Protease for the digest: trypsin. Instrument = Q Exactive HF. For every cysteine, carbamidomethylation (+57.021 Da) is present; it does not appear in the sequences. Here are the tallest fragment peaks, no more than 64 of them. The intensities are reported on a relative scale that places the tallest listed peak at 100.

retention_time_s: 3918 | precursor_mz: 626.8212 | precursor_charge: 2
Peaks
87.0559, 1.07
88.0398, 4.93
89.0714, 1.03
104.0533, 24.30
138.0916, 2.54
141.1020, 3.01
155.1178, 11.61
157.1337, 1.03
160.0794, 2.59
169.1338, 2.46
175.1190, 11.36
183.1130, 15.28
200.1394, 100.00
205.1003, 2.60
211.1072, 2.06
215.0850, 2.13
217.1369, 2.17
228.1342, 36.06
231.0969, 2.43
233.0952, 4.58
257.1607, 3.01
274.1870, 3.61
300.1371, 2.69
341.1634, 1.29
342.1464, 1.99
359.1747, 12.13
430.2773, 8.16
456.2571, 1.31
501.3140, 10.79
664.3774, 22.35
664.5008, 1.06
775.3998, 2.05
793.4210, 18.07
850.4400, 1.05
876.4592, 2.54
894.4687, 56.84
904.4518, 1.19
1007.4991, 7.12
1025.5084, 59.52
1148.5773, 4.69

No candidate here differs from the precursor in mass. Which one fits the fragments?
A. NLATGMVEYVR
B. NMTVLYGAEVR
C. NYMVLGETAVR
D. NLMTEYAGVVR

Answer: D
Matched b and y ions stand at 4 for A, 2 for B, 2 for C and 10 for D.

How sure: 99%
Annotation: 87.0559 [a1] | 104.0533 [immonium M] | 175.1190 [y1] | 200.1394 [a2] | 205.1003 [int MT-CO] | 211.1072 [b2-NH3] | 215.0850 [int MT-H2O] | 228.1342 [b2] | 231.0969 [int TE] | 233.0952 [int MT] | 257.1607 [y2-NH3] | 274.1870 [y2] | 341.1634 [b3-H2O] | 342.1464 [b3-NH3] | 359.1747 [b3] | 430.2773 [y4] | 501.3140 [y5] | 664.3774 [y6] | 793.4210 [y7] | 876.4592 [y8-H2O] | 894.4687 [y8] | 1007.4991 [y9-H2O] | 1025.5084 [y9]